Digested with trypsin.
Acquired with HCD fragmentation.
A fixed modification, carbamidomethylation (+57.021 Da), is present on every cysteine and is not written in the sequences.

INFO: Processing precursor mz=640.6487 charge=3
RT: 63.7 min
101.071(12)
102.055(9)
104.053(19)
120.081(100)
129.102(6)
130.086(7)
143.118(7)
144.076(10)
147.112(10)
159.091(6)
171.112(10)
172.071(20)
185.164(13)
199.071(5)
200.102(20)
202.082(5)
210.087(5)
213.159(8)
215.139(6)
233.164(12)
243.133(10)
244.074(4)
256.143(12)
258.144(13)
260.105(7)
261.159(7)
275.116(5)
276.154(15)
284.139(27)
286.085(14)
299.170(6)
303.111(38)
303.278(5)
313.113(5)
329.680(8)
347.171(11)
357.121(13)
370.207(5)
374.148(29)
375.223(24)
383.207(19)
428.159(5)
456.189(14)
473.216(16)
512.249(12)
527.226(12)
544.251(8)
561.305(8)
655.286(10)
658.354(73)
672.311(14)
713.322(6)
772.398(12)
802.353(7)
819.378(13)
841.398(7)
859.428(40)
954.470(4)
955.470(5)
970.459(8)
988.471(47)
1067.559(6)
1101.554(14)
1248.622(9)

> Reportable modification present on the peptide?
Modifications to report: none.

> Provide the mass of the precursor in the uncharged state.
Neutral mass: 1918.924 Da; formula: (m/z − 1.00728) × 3.

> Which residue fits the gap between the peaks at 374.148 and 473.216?
Difference 99.068, in line with valine (V) (residue mass 99.068).

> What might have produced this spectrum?
1. NGMAVAQFLESNPWVEK (confidence 99%)

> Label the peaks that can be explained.
147.112 is y1 +K, 276.154 is y2 +E, 375.223 is y3 +V, 561.305 is y4 +W, 658.354 is y5 +P, 329.680 is y5^2+, 772.398 is y6 +N, 859.428 is y7 +S, 988.471 is y8 +E, 1101.554 is y9 +L, 1248.622 is y10 +F, 172.071 is b2 +NG, 303.111 is b3 +M, 374.148 is b4 +A, 473.216 is b5 +V, 544.251 is b6 +A, 672.311 is b7 +Q, 819.378 is b8 +F, 129.102 is y1-H2O, 130.086 is y1-NH3, 258.144 is y2-H2O, 970.459 is y8-H2O, 286.085 is b3-NH3, 357.121 is b4-NH3, 456.189 is b5-NH3, 527.226 is b6-NH3, 655.286 is b7-NH3, 802.353 is b8-NH3, 144.076 is a2, 275.116 is a3, 143.118 is int AV-CO, 171.112 is int AV, 200.102 is int AQ, 202.082 is int SN, 215.139 is int LE-CO, 233.164 is int FL-CO, 243.133 is int LE, 256.143 is int PW-CO, 260.105 is int GMA, 261.159 is int FL, 284.139 is int PW, 299.170 is int VAQ, 347.171 is int AQF, 370.207 is int AVAQ, 383.207 is int PWV, 512.249 is int PWVE, 101.071 is Imm-Q, 102.055 is Imm-E, 104.053 is Imm-M, 120.081 is Imm-F, 159.091 is Imm-W

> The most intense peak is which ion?
m/z 120.081 is Imm-F: the immonium ion of phenylalanine.

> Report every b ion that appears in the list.
b2, b3, b4, b5, b6, b7 and b8.

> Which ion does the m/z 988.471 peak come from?
m/z: 988.471 | Ion: y8 | Description: the last 8 residues (ESNPWVEK), charge 1+

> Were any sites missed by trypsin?
The peptide contains none.